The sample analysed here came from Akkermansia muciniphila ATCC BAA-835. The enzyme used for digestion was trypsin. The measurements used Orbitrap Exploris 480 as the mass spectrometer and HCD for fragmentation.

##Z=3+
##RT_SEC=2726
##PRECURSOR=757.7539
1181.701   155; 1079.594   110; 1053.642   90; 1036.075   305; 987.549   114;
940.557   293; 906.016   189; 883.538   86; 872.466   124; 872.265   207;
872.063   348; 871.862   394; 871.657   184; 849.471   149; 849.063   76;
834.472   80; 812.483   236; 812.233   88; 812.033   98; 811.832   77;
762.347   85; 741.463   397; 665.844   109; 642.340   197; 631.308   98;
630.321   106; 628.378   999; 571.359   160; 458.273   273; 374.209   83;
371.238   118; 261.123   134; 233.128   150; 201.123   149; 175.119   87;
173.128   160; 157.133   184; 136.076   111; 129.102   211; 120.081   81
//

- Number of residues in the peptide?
  A total of 22 residues.

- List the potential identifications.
  ISPYLEQMKGALGAALGISPVR
Posterior probability: 0.99

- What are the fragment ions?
  136.08: imm(Y)
173.13: a2
175.12: y1
201.12: b2
233.13: internal-PY-CO
261.12: internal-PY
371.24: y3
374.21: internal-PYL
458.27: y4
571.36: y5
628.38: y6
631.31: internal-PYLEQ
741.46: y7
762.35: internal-PYLEQM
849.47: y17^2+
883.54: y9
906.02: y18^2+
940.56: y10
987.55: y19^2+
1036.08: y20^2+
1053.64: y11
1079.59: y21^2+
1181.70: y13

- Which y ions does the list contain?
  y1, y3, y4, y5, y6, y7, y9, y10, y11, y13, y17, y18, y19, y20 and y21.

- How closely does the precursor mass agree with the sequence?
  The calculated m/z is 757.7558, so the error is -2.6 ppm.